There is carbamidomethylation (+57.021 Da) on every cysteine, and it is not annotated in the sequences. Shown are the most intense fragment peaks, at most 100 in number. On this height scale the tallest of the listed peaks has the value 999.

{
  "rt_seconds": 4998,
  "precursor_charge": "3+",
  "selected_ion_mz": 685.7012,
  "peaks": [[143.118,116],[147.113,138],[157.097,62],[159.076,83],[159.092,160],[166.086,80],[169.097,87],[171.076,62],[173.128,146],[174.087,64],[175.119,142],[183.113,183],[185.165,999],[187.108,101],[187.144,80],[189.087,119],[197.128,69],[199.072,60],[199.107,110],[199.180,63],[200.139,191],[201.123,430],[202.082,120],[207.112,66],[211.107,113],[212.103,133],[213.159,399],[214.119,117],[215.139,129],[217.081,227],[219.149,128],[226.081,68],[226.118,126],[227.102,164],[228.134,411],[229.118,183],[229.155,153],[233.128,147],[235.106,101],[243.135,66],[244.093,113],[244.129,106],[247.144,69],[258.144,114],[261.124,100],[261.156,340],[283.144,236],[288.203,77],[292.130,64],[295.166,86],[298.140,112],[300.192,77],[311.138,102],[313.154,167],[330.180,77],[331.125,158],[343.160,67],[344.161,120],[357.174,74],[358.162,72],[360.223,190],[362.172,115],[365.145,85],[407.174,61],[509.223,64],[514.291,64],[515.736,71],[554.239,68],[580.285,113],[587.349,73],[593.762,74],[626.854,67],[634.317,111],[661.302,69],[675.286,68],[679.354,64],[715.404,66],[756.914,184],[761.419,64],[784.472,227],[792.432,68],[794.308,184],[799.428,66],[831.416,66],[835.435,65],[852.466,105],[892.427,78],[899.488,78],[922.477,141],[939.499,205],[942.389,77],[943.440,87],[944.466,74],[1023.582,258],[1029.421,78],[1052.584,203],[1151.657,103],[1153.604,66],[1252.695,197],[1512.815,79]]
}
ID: IVSENPYTVLSHQNIVNK
Confidence in the match: very strong, 99%
Theoretical neutral mass: 2054.0797 Da | Error: +1.0 ppm | Intensity explained: 32% | Cleavages seen: 13 of 17 | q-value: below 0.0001 | From protein: Actinin alpha 3a (actn3a, Q7SYD3) | Organism: Danio rerio | Order taken from the database: I1-V2, E4-N5, P6-Y7, N14-I15
Fragment ions:
y1: 147.113
y2: 261.156
y3: 360.223
y5: 587.349
y6: 715.404
y7: 852.466
y8: 939.499
y9: 1052.584
y10: 1151.657
y11: 1252.695
y11++: 626.854
y13: 1512.815
y13++: 756.914
b2: 213.159
b3: 300.192
y2-NH3: 244.129
y7-NH3: 835.435
y8-NH3: 922.477
a2: 185.165
internal-SEN: 331.125
internal-PYT-H2O: 344.161
internal-PYT: 362.172

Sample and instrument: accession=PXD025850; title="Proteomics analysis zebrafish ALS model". The biological source of the sample is Danio rerio. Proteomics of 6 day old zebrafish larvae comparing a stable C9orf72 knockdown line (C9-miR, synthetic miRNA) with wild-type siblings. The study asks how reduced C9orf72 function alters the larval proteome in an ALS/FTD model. Experimental condition: material: whole larvae; time: 6 days post fertilization. The sample was digested using trypsin. Acquisition instrument: Q Exactive.